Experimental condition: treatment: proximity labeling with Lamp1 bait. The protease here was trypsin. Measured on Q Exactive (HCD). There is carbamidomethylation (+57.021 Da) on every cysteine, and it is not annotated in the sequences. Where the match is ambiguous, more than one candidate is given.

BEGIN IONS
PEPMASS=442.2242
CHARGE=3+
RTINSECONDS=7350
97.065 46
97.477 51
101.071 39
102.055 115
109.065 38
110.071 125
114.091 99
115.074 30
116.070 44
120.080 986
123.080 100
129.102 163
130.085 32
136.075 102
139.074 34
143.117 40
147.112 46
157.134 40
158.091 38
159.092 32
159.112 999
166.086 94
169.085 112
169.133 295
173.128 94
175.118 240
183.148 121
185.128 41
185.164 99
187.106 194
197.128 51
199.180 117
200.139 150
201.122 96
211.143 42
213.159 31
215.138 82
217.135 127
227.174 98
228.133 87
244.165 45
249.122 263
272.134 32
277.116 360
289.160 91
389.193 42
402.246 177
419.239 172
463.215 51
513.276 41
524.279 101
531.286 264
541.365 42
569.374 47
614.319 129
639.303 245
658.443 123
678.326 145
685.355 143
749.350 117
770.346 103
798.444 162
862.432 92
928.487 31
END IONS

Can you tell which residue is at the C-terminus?
It is arginine (R).

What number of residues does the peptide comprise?
11 residues.

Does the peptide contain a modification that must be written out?
Yes, modified as follows: oxidation on M7.

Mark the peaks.
175.12 is y1, 289.16 is y2, 402.25 is y3, 531.29 is y4, 678.33 is y5, 749.35 is y6, 862.43 is y7, 187.11 is b2, 463.22 is b4, 158.09 is y1-17, 272.13 is y2-17, 513.28 is y4-18, 614.32 is y5-64, 685.36 is y6-64, 798.44 is y7-64, 159.11 is a2, 157.13 is int. IA-28, 185.13 is int. IA, 200.14 is int. LN-28, 228.13 is int. LN, 249.12 is int. FE-28, 277.12 is int. FE, 102.06 is immonium E, 120.08 is immonium F

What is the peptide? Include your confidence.
SVFEIAM(ox)ELNR
Probability: 0.99
Not ruled out: none in contention

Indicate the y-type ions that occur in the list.
y1, y2, y3, y4, y5, y6 and y7.

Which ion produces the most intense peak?
m/z: 159.112 | Ion: a2 | Description: the first 2 residues (SV), charge 1+, minus CO